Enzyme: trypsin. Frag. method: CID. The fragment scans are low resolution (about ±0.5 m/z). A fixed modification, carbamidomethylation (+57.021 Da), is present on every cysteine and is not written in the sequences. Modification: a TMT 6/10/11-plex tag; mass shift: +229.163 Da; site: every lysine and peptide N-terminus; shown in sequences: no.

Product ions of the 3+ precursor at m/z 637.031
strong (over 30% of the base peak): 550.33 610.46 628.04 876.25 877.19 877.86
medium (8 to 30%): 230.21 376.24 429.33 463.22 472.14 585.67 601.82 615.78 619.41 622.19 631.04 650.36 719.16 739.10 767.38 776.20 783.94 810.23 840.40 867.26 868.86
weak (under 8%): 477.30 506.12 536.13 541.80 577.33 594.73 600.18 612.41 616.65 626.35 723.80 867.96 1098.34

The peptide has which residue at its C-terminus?
Lysine, K.

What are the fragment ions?
376.24 -> y1 +K; 463.22 -> y2 +S; 610.46 -> y3 +F; 739.10 -> y4 +E; 810.23 -> y5 +A; 719.16 -> y10 2+; 783.94 -> y11 2+ +E; 472.14 -> b2 +LE; 600.18 -> b3 +Q; 429.33 -> b5 2+ +TR; 550.33 -> b7 2+ +LE; 585.67 -> b8 2+ +A; 650.36 -> b9 2+ +E; 723.80 -> b10 2+ +F; 767.38 -> b11 2+ +S; 840.40 -> b5-NH3; 631.04 -> parent-H2O 3+

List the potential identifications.
LEQTRLEAEFSK
Reliability: 0.99

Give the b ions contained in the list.
b2, b3, b5, b7, b8, b9, b10 and b11.